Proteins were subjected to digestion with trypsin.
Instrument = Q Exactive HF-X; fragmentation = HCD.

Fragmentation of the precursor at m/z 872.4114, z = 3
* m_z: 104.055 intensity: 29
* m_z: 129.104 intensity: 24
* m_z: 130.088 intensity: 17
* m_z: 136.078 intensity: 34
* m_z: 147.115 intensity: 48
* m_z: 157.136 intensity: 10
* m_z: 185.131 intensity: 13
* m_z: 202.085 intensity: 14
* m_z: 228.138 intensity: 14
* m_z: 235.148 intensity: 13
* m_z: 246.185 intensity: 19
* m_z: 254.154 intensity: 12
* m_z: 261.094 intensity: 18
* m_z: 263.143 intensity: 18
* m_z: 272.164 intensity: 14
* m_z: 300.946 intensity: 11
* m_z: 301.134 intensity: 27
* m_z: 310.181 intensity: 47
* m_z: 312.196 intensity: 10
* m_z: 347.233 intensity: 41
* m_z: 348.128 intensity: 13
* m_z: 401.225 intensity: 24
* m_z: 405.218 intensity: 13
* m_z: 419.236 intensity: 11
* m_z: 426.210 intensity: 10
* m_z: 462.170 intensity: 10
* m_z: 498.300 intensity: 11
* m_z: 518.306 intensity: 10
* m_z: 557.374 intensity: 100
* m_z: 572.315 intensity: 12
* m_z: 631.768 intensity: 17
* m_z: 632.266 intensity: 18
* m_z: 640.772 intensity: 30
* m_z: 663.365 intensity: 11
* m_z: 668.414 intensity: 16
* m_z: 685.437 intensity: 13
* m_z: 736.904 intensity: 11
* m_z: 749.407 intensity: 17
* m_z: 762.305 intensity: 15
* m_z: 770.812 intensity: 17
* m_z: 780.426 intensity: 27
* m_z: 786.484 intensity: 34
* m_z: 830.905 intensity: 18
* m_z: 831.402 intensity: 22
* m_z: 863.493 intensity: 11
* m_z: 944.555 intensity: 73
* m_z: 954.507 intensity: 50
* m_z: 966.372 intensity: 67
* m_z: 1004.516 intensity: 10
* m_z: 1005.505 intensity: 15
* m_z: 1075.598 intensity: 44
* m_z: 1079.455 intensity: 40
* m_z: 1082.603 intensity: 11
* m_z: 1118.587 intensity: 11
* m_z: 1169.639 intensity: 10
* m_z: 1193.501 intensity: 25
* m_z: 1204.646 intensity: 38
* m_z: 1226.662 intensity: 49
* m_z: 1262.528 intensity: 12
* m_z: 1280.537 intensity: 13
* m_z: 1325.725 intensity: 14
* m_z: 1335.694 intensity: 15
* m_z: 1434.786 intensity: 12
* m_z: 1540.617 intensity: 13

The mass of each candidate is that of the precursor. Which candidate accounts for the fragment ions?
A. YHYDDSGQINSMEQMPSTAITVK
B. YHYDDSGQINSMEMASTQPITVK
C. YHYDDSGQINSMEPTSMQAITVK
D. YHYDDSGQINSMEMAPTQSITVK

It is B, YHYDDSGQINSMEMASTQPITVK. b and y ions matched to peaks: 13 for A, 17 for B, 13 for C and 14 for D.

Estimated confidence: very strong
Annotation: 104.055 (imm. M), 129.104 (y1-H2O), 130.088 (y1-NH3), 136.078 (imm. Y), 147.115 (y1), 202.085 (NS internal), 228.138 (IN internal), 246.185 (y2), 261.094 (ME internal), 301.134 (b2), 312.196 (PIT internal), 347.233 (y3), 348.128 (SME internal), 462.170 (NSME internal), 557.374 (y5), 631.768 (b11-H2O^2+), 632.266 (b11-H2O^2+ isotope), 640.772 (b11^2+), 668.414 (y6-NH3), 685.437 (y6), 762.305 (b13-NH3^2+), 770.812 (b13^2+), 786.484 (y7), 944.555 (y9), 966.372 (b8), 1075.598 (y10), 1079.455 (b9), 1193.501 (b10), 1204.646 (y11), 1262.528 (b11-H2O), 1280.537 (b11), 1335.694 (y12), 1540.617 (b13)
Likely interfering peptide: AISFVGSKPVGEYVYK, 2+, precursor 872.48. Ions: 185.131 (b2), 272.164 (b3), 310.181 (y2), 419.236 (b4), 518.306 (b5), 572.315 (y4), 954.507 (y8), 1082.603 (y9), 1169.639 (y10), 1226.662 (y11), 1325.725 (y12), 1434.786 (b14)